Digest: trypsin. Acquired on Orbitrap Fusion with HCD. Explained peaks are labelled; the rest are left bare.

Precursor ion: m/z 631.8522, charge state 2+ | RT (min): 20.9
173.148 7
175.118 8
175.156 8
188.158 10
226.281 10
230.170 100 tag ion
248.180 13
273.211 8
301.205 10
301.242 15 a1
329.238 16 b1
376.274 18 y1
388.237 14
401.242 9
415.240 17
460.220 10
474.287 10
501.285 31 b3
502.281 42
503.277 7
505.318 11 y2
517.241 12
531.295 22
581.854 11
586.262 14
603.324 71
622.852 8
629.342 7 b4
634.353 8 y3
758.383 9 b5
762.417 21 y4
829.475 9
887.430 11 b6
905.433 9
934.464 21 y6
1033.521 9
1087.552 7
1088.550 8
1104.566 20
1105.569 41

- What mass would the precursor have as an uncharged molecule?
  Subtract 1.00728 from the m/z and multiply the result by 2: 1261.690 Da.

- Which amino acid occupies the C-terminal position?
  K, that is, lysine.

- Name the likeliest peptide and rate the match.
  (+229.16)-VGDQEEK(+229.16)
Probability correct: 0.99
Competing matches: none

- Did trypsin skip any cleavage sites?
  Zero missed sites.